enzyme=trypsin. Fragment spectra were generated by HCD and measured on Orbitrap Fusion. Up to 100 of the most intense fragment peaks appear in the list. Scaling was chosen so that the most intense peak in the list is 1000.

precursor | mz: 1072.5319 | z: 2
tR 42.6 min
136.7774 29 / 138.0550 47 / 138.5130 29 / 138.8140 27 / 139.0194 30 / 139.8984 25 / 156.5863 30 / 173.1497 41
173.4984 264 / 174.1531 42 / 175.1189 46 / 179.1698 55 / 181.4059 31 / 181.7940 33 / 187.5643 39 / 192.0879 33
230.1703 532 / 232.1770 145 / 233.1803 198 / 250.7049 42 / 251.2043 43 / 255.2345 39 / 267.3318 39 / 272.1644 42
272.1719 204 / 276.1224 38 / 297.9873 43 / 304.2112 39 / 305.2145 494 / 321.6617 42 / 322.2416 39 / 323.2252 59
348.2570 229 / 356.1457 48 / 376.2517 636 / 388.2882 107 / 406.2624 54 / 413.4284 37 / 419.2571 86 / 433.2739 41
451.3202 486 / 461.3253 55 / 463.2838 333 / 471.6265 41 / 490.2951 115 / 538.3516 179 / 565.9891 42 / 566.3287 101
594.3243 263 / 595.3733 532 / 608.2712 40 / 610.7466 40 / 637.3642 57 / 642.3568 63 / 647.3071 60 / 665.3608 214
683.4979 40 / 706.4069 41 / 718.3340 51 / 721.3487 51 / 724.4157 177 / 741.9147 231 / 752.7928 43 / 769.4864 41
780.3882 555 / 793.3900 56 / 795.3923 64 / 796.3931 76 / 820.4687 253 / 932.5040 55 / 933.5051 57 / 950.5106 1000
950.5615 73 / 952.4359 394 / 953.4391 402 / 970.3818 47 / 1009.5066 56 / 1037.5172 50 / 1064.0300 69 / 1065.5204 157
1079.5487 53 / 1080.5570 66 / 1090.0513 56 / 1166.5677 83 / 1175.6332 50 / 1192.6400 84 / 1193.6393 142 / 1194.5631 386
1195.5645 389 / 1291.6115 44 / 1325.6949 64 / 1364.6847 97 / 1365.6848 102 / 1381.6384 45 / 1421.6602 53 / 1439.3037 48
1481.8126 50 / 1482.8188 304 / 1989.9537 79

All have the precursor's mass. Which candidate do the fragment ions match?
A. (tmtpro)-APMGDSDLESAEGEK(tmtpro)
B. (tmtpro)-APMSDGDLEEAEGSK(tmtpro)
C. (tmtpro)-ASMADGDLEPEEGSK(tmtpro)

Option C: (tmtpro)-ASMADGDLEPEEGSK(tmtpro).

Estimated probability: 99%
Assignments: {"whole tag": 305.2145, "a1": 348.2570, "internal-EPE": 356.1457, "b1": 376.2517, "y1": 451.3202, "b2": 463.2838, "y2": 538.3516, "a3": 566.3287, "b3": 594.3243, "y3": 595.3733, "a4": 637.3642, "b4": 665.3608, "y4-H2O": 706.4069, "y4": 724.4157, "b5": 780.3882, "y6-H2O": 932.5040, "y6-H2O M+1": 933.5051, "y6": 950.5106, "b7": 952.4359, "b7 M+1": 953.4391, "p-NH3²⁺": 1064.0300, "b8": 1065.5204, "y7": 1079.5487, "y7 M+1": 1080.5570, "a9": 1166.5677, "y8": 1192.6400, "b9": 1194.5631, "b9 M+1": 1195.5645, "b10": 1291.6115, "y10": 1364.6847, "y10 M+1": 1365.6848}